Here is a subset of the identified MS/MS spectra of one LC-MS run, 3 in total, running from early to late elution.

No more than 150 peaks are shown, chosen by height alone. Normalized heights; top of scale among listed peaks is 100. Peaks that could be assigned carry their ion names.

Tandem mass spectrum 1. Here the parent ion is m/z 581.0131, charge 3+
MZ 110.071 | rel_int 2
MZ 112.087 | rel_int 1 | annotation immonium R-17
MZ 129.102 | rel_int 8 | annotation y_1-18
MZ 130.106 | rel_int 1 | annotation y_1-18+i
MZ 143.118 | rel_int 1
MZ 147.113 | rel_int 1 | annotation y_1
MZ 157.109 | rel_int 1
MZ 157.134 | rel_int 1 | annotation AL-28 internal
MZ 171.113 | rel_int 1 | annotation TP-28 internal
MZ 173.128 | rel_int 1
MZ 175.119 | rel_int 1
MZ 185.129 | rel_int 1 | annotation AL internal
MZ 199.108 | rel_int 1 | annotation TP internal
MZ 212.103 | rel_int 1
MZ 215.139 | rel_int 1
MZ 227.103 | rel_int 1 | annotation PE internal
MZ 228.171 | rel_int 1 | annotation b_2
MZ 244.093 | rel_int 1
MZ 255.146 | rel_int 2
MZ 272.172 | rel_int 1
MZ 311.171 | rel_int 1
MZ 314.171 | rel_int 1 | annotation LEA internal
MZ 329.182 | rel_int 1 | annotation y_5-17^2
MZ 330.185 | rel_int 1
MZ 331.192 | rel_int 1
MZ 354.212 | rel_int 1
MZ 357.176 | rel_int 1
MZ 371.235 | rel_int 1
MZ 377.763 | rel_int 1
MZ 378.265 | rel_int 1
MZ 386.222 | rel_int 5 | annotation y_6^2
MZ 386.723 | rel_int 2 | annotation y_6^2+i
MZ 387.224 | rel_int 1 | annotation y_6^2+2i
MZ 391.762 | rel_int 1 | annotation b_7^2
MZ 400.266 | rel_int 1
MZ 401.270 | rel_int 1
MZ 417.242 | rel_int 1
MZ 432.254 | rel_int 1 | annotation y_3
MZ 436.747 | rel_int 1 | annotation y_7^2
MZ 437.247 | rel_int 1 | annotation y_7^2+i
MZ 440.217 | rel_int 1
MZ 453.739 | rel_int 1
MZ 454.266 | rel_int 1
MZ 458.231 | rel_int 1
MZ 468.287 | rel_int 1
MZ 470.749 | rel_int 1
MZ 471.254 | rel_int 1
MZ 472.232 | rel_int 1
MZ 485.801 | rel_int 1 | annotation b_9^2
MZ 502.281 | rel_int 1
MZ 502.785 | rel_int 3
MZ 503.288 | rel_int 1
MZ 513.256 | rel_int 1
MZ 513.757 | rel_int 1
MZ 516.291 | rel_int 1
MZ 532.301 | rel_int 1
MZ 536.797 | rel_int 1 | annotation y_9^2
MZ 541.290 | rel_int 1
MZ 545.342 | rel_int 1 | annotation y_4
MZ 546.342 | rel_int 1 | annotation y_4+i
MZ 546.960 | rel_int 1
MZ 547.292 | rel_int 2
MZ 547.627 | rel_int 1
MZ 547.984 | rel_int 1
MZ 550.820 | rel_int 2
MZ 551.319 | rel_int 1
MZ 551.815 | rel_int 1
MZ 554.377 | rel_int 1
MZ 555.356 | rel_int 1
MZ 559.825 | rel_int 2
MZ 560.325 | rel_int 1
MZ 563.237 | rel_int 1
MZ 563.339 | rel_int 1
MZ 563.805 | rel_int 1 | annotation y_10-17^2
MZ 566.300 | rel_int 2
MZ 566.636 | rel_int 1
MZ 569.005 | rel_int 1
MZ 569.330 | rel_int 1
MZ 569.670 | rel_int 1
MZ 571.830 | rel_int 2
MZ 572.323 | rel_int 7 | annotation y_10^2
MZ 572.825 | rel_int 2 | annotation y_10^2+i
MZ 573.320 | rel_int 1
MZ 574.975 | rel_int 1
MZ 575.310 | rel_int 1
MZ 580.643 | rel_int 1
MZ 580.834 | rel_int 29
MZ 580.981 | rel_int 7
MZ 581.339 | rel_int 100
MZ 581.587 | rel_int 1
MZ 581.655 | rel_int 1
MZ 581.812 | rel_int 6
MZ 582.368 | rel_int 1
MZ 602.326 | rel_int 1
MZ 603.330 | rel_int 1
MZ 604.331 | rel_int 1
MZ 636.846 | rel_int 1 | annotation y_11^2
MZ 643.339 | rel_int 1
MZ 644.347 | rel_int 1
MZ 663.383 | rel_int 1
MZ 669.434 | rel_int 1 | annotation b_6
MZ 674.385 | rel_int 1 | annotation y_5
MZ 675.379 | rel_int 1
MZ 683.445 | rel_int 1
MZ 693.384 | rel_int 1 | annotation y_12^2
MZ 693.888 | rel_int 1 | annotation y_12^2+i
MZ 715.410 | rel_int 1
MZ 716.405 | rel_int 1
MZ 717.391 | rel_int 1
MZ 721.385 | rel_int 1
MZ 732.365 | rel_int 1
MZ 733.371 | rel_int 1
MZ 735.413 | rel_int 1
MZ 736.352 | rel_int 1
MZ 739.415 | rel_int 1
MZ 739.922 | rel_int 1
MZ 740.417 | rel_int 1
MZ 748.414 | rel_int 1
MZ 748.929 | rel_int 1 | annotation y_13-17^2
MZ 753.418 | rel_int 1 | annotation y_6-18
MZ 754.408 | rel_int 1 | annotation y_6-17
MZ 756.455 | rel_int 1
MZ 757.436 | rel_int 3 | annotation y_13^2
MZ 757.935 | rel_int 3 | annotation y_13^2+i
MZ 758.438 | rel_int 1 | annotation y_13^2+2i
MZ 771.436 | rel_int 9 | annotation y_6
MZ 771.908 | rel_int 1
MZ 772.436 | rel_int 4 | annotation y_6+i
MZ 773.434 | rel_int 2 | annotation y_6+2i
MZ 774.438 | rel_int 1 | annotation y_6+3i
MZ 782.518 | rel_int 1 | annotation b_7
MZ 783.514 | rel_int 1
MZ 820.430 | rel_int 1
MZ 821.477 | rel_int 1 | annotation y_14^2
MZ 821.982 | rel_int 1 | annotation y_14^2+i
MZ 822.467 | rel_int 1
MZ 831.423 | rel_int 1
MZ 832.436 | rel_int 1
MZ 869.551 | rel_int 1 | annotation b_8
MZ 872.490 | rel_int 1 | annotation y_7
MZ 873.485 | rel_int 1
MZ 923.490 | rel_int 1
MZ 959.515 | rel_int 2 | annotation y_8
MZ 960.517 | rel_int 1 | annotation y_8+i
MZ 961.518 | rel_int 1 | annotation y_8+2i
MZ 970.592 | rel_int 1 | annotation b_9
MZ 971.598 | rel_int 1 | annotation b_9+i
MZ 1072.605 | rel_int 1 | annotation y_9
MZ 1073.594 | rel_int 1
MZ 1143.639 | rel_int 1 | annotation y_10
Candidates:
#1 VKKLEALSTPELREK	near certain, 99%
PTMs: none
Explained intensity: 25%
Cleavages seen: 13 of 14
Source protein: Carbamoyl phosphate synthase large chain (carB, B2UPH5)
Residues the ladder does not order: R13-E14

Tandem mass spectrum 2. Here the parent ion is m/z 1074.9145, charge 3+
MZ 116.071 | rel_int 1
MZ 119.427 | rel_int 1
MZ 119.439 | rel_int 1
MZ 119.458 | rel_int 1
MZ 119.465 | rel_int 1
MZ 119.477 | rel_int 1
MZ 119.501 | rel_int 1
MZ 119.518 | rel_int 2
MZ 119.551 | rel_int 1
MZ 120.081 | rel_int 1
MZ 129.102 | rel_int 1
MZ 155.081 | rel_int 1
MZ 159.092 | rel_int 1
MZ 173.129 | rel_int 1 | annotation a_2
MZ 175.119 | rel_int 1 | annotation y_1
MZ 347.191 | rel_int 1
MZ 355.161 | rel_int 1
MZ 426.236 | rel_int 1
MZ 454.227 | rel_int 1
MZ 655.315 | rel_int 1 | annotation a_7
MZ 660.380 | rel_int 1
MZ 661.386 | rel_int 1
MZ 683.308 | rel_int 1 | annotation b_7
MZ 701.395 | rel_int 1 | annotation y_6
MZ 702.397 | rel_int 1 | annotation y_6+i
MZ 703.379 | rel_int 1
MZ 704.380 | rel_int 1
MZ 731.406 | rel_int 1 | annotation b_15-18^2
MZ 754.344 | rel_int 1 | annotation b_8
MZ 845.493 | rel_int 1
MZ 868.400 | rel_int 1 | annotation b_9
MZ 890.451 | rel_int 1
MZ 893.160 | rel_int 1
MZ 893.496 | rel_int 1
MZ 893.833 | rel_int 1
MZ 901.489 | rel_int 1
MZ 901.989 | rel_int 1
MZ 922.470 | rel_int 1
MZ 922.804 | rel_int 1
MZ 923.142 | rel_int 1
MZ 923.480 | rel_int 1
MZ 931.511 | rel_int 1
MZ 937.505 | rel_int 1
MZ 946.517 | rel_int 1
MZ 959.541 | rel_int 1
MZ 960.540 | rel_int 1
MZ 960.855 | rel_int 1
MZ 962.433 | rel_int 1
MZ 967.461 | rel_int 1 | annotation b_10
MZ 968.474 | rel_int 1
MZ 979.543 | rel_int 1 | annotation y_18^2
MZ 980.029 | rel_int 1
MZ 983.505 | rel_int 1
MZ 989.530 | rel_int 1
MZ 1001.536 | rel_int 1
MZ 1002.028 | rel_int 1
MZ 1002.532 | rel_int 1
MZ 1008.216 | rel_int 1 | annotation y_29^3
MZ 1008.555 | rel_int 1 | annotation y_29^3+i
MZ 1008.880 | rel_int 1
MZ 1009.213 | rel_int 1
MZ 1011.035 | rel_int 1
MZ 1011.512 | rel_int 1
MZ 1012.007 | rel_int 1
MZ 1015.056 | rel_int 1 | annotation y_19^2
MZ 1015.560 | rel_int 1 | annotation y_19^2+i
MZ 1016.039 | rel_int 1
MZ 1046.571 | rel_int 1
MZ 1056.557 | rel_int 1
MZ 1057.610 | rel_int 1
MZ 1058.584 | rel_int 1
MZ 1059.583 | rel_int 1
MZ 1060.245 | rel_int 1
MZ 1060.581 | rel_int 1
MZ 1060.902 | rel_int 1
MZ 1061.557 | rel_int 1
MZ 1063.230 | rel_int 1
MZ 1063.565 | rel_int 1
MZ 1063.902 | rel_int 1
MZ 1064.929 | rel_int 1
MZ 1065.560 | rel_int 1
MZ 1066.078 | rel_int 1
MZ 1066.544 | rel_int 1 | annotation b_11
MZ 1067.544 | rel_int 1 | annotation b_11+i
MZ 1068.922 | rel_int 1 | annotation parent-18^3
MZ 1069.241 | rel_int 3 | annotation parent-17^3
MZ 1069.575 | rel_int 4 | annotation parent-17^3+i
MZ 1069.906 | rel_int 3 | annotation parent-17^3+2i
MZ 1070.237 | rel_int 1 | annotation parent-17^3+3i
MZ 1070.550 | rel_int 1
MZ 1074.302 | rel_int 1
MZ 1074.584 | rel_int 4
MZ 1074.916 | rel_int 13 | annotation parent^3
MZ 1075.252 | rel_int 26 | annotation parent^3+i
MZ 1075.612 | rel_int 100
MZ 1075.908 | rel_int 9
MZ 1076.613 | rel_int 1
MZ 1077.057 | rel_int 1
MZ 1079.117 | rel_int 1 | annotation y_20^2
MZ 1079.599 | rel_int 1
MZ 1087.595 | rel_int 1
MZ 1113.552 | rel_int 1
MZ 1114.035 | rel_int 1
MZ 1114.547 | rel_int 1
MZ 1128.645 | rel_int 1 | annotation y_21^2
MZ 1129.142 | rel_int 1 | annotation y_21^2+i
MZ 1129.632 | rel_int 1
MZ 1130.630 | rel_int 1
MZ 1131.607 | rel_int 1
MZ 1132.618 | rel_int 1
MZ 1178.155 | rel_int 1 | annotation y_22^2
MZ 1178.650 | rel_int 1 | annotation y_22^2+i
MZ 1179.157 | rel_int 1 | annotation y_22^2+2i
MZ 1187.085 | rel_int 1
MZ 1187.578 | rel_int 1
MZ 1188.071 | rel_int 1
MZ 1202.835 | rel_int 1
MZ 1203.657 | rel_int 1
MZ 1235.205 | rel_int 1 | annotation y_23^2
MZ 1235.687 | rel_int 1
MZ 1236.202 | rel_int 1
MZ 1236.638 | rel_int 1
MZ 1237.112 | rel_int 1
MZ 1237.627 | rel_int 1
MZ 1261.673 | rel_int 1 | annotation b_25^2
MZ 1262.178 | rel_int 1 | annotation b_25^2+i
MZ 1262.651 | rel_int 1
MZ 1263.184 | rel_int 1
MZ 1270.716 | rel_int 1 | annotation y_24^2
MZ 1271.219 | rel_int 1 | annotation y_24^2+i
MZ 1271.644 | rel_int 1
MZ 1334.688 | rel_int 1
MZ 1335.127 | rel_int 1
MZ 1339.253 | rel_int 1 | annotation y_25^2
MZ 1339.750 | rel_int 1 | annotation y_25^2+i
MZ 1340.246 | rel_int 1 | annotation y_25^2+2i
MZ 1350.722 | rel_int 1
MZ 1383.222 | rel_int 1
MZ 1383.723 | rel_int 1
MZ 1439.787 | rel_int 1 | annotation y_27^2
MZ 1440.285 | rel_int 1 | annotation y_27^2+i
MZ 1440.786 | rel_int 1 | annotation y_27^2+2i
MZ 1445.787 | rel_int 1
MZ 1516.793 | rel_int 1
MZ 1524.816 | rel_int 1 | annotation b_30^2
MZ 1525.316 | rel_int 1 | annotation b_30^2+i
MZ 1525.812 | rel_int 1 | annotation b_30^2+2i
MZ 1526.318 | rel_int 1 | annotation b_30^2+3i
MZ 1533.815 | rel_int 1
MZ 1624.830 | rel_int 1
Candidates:
#1 SLGSSNHANVVKATLQALASLRTSDQVLADR	very likely, 90%
PTMs: none
Explained intensity: 32%
Cleavages seen: 12 of 30
Source protein: Small ribosomal subunit protein uS5 (rpsE, B2UQM7)
Residues the ladder does not order: S1-L2, G3-S4, S5-N6, T14-D25, Q26-D30
Likely interfering peptide: LAERFESLLAKADAWVAEK (2+), giving 347.19 y_3 | 703.38 y_6 | 1059.58 b_9 | 1130.63 b_10

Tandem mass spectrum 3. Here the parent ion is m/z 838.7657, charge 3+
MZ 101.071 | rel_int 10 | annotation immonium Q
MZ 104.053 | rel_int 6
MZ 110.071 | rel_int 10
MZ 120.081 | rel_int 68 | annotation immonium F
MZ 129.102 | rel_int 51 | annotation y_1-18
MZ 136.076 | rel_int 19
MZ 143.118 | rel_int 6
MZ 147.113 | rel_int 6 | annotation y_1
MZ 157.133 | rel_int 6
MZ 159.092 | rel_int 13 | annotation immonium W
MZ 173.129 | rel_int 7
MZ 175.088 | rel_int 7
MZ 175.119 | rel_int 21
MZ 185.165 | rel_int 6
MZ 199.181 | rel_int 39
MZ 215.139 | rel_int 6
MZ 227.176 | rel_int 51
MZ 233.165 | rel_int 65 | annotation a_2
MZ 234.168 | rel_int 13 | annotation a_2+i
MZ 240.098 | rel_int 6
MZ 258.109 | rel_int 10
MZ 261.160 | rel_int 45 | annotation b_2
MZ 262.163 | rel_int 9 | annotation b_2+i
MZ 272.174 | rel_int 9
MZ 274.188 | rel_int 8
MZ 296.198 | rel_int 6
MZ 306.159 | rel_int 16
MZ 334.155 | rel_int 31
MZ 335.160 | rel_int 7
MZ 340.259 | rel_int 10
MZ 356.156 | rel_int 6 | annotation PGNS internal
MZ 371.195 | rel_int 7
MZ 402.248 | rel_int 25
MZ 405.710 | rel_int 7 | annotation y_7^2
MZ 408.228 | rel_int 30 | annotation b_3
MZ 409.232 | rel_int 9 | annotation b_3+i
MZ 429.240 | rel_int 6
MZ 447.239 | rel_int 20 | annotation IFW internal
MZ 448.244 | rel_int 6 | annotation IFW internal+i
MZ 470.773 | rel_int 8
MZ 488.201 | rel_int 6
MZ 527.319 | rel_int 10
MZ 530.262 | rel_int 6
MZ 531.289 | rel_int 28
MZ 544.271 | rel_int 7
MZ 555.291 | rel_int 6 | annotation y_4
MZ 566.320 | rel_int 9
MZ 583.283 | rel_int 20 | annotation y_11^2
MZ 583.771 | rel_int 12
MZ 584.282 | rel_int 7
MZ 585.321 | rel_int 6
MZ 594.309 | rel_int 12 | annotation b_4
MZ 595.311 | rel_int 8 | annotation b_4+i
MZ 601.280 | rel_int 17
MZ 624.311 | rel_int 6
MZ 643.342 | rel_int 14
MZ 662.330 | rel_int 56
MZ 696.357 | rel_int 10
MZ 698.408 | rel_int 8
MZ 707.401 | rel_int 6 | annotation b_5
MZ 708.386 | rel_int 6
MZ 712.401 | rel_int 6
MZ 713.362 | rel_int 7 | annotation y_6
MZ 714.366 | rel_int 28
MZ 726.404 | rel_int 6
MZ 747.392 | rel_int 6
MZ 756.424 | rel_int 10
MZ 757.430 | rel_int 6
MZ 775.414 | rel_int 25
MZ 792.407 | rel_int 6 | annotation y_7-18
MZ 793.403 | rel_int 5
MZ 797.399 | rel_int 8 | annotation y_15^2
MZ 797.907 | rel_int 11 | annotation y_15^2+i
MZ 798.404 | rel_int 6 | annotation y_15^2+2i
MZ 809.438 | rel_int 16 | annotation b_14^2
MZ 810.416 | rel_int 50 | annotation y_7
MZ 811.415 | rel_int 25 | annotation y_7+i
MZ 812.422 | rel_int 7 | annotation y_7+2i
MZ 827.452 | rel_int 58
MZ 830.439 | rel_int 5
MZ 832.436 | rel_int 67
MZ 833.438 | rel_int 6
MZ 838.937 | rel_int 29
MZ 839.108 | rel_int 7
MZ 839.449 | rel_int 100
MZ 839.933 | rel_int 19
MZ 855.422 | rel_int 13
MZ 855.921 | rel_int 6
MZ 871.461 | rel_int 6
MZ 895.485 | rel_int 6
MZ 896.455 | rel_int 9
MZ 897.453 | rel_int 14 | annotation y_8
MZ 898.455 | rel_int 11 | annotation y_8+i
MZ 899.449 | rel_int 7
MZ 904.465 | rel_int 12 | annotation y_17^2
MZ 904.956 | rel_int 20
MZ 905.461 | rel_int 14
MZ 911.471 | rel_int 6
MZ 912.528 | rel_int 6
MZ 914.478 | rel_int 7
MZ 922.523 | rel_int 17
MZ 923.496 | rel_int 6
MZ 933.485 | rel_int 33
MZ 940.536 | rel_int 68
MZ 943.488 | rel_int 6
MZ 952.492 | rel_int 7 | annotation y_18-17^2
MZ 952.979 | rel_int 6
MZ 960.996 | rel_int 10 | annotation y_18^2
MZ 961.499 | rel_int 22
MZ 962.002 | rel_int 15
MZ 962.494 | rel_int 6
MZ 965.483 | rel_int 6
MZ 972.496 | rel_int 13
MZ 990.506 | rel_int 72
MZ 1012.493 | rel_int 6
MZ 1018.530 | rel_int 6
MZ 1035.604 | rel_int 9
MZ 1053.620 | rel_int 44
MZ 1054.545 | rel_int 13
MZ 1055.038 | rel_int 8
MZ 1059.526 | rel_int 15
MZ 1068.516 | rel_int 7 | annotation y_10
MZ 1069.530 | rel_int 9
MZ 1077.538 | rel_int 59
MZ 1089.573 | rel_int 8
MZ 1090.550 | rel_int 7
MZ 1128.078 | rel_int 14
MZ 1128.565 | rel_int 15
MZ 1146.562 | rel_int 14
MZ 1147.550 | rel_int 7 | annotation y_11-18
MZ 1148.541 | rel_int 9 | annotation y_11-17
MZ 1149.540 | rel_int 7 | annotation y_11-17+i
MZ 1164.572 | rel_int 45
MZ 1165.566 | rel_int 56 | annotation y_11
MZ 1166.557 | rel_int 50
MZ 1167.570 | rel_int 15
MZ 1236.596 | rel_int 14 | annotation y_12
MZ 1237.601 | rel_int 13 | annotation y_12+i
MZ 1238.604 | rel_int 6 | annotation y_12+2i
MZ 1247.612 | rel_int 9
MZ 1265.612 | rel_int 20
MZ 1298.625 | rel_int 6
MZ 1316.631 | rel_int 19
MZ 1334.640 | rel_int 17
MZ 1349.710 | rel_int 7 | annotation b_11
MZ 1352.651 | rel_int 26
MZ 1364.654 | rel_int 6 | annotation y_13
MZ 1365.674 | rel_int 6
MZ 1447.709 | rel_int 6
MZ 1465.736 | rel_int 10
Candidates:
#1 FIFWLVDTKQAPGNSPGTFNFK	near certain, 99%
PTMs: none
Explained intensity: 29%
Cleavages seen: 14 of 21
Source protein: Thioredoxin family protein (Amuc_0852, B2UQF0)
Residues the ladder does not order: F1-I2, V6-D7, T8-K9, G13-N14, G17-T18, F19-F21

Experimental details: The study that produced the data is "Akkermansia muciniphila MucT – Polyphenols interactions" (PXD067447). The sample derives from Akkermansia muciniphila ATCC BAA-835. Conditions of this sample: strain: MucT (ATCC BAA-835); material: cells; medium: basal medium; treatment: vehicle control; time: 12 h. The protease here was trypsin. Instrument: Orbitrap Exploris 480; fragmentation: HCD.